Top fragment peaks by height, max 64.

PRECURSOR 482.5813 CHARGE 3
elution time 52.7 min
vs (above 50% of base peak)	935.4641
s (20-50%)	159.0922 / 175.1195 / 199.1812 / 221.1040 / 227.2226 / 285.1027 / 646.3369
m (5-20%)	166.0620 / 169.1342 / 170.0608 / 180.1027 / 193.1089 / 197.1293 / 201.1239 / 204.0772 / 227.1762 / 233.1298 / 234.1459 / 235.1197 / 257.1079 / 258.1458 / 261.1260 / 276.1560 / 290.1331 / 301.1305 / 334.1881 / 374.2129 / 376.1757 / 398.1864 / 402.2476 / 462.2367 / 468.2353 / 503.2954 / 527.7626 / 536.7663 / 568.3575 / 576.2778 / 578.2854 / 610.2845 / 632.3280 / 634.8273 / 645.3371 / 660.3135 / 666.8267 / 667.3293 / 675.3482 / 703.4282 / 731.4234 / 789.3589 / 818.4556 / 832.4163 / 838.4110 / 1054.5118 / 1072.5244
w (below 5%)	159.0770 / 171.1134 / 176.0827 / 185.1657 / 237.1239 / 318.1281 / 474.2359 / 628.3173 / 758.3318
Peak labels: {"276.1560": "y2", "462.2367": "y3", "576.2778": "y4", "675.3482": "y5", "838.4110": "y6", "935.4641": "y7", "468.2353": "y7^2", "1072.5244": "y8", "536.7663": "y8^2", "610.2845": "y9^2", "666.8267": "y10^2", "227.1762": "b2", "374.2129": "b3", "258.1458": "y2-H2O", "1054.5118": "y8-H2O", "527.7626": "y8-H2O^2", "578.2854": "y9-CH4SO^2", "634.8273": "y10-CH4SO^2", "199.1812": "a2", "235.1197": "internal HP", "257.1079": "internal M(+15.99)H-CO", "261.1260": "internal IM(+15.99)", "285.1027": "internal M(+15.99)H", "301.1305": "internal NW", "398.1864": "internal IM(+15.99)H", "474.2359": "internal PYVN", "660.3135": "internal PYVNW", "789.3589": "internal PYVNWE", "159.0922": "imm(W)", "667.3293": "y10^2 isotope"}
Candidates, best first:
  LIM(+15.99)HPYVNWEK: 99%
Chemical formula: C68H100N16O17S
Monoisotopic mass: 1444.7173 Da
Intensity explained: 56%
Bond coverage: 9 of 10
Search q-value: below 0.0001
Order taken from the database: E10-K11

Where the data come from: Sampled organism(s): Danio rerio. Anti-GFP agarose immunoprecipitation from oocyte or embryo lysates, on-bead tryptic digestion; nanoLC (PepMap C18, 120 min gradient) on Orbitrap Exploris 480 or Orbitrap Eclipse with FAIMS, data-dependent acquisition. The digesting enzyme was trypsin. MS/MS fragmentation: HCD.